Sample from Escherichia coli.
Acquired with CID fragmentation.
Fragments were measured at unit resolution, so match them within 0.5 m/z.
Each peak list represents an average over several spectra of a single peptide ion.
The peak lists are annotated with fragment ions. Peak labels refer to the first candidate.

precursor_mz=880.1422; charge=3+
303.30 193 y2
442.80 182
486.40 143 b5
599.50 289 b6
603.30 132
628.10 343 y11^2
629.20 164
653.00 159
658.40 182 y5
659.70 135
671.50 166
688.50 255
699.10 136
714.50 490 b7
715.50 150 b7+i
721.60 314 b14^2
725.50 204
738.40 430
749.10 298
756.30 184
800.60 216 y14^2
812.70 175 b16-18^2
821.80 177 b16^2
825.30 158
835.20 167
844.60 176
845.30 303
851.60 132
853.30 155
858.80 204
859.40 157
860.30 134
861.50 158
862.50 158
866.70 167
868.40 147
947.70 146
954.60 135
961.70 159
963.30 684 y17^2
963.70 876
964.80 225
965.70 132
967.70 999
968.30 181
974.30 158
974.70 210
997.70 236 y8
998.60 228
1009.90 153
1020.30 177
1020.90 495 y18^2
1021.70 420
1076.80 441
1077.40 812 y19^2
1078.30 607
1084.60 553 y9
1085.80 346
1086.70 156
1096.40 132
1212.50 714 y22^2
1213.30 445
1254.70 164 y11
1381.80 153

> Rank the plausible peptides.
SKGNVIDPLDMVDGISLPELLEKR, probability 99%

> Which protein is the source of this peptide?
Valine--tRNA ligase (valS, P07118), residues 558 to 581.

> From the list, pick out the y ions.
y2, y5, y8, y9, y11, y14, y17, y18, y19 and y22.

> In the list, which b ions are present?
b5, b6, b7, b14 and b16.